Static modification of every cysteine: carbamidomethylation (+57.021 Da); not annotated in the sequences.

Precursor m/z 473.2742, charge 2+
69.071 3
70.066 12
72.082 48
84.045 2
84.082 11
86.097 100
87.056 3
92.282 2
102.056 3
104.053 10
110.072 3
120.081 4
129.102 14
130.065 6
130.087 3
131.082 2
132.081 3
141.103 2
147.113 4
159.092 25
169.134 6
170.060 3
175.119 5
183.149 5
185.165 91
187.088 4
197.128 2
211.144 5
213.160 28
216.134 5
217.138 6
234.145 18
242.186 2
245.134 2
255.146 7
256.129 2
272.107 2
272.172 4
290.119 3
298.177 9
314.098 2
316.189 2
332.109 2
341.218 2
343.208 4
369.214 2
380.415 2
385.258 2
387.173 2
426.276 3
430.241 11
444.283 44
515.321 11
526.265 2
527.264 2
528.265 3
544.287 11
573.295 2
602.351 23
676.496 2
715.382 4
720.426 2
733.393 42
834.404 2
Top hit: VIMSAPLSK
Probability: 0.99
Modifications: none | Elemental formula: C42H76N10O12S | Explained intensity: 78% | Bond coverage: 6 of 8 | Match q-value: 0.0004 | Order not shown by the fragments: V1-I2, P6-L7
Peaks accounted for: y1 (147.113) | y2 (234.145) | y4 (444.283) | y5 (515.321) | y6 (602.351) | y7 (733.393) | b2 (213.160) | y1-H2O (129.102) | y1-NH3 (130.087) | y2-H2O (216.134) | y4-H2O (426.276) | y7-H2O (715.382) | a2 (185.165) | internal-PL-CO (183.149) | internal-PL (211.144) | internal-IM-CO (217.138) | internal-IM (245.134) | internal-SAP (256.129) | internal-MSA-H2O (272.107) | internal-MSA (290.119) | internal-PLS (298.177) | internal-SAPL (369.214) | internal-MSAP (387.173) | P immonium (70.066) | V immonium (72.082) | K-NH3 immonium (84.082) | L/I immonium (86.097) | M immonium (104.053)

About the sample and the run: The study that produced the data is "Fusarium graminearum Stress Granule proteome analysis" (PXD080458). The sample was obtained from Fusarium graminearum. The sample: extract: stress granule-enriched fraction. Protein cleavage by trypsin. The data come from Q Exactive.